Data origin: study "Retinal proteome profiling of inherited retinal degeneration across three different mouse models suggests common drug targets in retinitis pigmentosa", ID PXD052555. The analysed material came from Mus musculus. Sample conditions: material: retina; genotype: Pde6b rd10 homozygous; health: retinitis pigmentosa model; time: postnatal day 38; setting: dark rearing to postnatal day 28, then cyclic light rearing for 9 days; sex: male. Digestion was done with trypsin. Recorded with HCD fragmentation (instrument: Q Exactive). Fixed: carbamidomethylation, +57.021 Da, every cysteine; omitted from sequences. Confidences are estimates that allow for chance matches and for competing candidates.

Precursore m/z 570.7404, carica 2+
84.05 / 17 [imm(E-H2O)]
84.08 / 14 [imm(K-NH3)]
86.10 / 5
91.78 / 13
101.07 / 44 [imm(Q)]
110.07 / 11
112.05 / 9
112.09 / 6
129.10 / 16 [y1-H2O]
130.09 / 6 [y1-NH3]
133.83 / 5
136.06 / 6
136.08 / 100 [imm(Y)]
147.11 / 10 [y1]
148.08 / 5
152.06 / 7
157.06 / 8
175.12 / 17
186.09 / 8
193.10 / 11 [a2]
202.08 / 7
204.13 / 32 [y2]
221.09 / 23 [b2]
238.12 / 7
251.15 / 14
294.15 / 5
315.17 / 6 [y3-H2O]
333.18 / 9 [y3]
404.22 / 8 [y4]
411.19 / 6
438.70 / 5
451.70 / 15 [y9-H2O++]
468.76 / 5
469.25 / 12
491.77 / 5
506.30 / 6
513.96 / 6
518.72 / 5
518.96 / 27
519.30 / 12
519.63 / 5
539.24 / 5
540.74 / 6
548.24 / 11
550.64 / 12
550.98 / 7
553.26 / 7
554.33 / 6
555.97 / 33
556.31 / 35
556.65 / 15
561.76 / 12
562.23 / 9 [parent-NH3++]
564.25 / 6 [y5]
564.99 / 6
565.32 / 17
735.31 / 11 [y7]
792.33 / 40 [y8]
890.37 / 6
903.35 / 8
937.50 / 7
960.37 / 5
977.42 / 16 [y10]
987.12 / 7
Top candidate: YGQGGNCAEGK (prob. 99%)
Formula: C45H69N15O18S; Calculated mass: 1139.4666 Da; Precursor error: -0.3 ppm; From protein: Secernin-3 (Scrn3, Q3TMH2); Neutral mass: 1139.466 Da; Order not fixed by the main ion series: G5-N6